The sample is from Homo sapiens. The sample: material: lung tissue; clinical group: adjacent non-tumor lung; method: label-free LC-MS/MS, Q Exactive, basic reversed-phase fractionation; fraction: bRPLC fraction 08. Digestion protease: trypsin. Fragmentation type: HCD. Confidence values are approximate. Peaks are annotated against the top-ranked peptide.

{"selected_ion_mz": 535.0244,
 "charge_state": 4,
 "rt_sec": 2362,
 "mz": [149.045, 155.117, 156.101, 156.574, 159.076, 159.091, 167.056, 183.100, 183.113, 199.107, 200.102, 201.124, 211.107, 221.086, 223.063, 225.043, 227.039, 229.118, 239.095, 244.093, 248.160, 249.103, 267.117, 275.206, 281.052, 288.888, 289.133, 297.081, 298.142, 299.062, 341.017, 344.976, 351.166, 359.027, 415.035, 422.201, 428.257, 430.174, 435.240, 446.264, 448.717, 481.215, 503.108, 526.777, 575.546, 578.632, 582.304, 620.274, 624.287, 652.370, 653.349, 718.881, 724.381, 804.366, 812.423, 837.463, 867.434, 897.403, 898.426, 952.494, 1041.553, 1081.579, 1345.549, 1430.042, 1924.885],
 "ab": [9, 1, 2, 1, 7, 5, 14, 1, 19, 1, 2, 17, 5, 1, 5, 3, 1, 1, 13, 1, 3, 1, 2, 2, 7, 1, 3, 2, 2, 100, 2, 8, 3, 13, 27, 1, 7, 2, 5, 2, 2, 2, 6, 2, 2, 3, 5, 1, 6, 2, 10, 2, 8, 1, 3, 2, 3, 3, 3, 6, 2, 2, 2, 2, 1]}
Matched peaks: 275.206 is y2 +KK, 435.240 is y3 +C(+57.02), 582.304 is y4 +F, 653.349 is y5 +A, 724.381 is y6 +A, 837.463 is y7 +L, 952.494 is y8 +D, 718.881 is y12^2+, 229.118 is b2 +EV, 652.370 is y11-H2O^2+, 867.434 is y14-NH3^2+, 211.107 is b2-H2O, 298.142 is b3-H2O, 201.124 is a2, 159.091 is imm(W)
Interpretation: EVSAQWDQLKDLAAFC(+57.02)KK
Confidence in the match: 99%
Formula: C95H149N25O29S | Precursor mass error: +0.5 ppm | Protein match: Spectrin beta chain, erythrocytic (SPTB, P11277) | Species: Homo sapiens | Measured neutral mass: 2136.068 Da